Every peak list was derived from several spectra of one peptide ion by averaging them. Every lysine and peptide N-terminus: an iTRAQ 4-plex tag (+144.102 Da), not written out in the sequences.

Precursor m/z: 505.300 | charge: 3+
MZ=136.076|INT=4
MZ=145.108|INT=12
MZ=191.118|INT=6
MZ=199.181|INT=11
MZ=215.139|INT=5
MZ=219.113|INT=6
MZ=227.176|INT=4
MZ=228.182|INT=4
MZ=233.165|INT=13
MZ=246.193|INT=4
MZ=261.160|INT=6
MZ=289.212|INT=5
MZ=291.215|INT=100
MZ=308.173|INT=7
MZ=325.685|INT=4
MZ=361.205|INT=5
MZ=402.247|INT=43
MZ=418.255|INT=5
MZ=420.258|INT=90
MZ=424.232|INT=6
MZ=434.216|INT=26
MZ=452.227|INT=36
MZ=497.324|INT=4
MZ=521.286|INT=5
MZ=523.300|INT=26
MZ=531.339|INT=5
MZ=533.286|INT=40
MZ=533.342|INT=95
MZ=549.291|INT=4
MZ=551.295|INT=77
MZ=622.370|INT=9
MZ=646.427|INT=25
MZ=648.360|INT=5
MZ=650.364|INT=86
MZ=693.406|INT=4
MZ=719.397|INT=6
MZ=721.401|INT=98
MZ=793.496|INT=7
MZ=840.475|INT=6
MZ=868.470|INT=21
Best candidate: YGSVVAFLLEK
Est. probability: 99%
Modifications: only the fixed ones
Theoretical neutral mass: 1512.8796 Da
Share of listed intensity explained: 94%
Bond coverage: 9 of 10
Source protein: Myosin-A (MyoA, Q8IDR3)
Location: 264-274
Order taken from the database: G2-S3
Identified fragments: 291.215 y1, 420.258 y2, 533.342 y3, 646.427 y4, 793.496 y5, 308.173 b1, 452.227 b3, 551.295 b4, 650.364 b5, 721.401 b6, 868.470 b7, 402.247 y2-H2O, 434.216 b3-H2O, 533.286 b4-H2O, 424.232 a3, 523.300 a4, 622.370 a5, 693.406 a6, 840.475 a7, 191.118 internal AF-CO, 199.181 internal LL-CO, 219.113 internal AF, 227.176 internal LL, 233.165 internal FL-CO, 261.160 internal FL, 136.076 imm. Y, 145.108 whole tag

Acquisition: Origin (species): Plasmodium falciparum. Fragmentation was done with HCD.